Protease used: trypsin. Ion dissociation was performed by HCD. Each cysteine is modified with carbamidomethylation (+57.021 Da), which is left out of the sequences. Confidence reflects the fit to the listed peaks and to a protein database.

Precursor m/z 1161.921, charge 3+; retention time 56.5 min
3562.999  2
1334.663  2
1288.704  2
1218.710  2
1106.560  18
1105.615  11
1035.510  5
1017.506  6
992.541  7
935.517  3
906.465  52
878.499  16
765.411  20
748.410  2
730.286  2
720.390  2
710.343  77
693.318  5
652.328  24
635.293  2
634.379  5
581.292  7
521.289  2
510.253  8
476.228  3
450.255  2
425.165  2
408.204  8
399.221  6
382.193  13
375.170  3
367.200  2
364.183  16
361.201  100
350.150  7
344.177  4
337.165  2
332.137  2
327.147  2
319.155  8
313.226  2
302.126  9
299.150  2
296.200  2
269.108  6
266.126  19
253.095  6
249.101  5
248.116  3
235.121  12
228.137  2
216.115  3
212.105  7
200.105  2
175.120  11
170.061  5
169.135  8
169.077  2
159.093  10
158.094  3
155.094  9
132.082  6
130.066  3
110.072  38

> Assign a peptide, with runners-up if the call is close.
* LMHQAALLGGLIQDAPNYGWEVAQ[+0.9840]PVPHDWR 0.99

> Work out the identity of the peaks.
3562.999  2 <?>
1334.663  2 <y11>
1288.704  2 <?>
1218.710  2 <b12>
1106.560  18 <?>
1105.615  11 <?>
1035.510  5 <y8>
1017.506  6 <y8-H2O>
992.541  7 <b10>
935.517  3 <b9>
906.465  52 <y7>
878.499  16 <b8>
765.411  20 <b7>
748.410  2 <?>
730.286  2 <?>
720.390  2 <?>
710.343  77 <y5>
693.318  5 <y5-NH3>
652.328  24 <b6>
635.293  2 <?>
634.379  5 <?>
581.292  7 <b5>
521.289  2 <?>
510.253  8 <b4>
476.228  3 <y3>
450.255  2 <?>
425.165  2 <?>
408.204  8 <HQAA internal>
399.221  6 <?>
382.193  13 <b3>
375.170  3 <PNY internal>
367.200  2 <?>
364.183  16 <b3-H2O>
361.201  100 <y2>
350.150  7 <PHD internal>
344.177  4 <y2-NH3>
337.165  2 <HQA internal>
332.137  2 <?>
327.147  2 <?>
319.155  8 <?>
313.226  2 <?>
302.126  9 <?>
299.150  2 <?>
296.200  2 <?>
269.108  6 <MH internal>
266.126  19 <HQ internal>
253.095  6 <HD internal>
249.101  5 <?>
248.116  3 <?>
235.121  12 <PH internal>
228.137  2 <LGG internal>
216.115  3 <?>
212.105  7 <PN internal>
200.105  2 <QA internal>
175.120  11 <y1>
170.061  5 <?>
169.135  8 <?>
169.077  2 <?>
159.093  10 <immonium W>
158.094  3 <y1-NH3>
155.094  9 <?>
132.082  6 <?>
130.066  3 <?>
110.072  38 <immonium H>

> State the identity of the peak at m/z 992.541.
m/z 992.541 is labelled b10, which refers to the first 10 residues (LMHQAALLGG), charge 1+.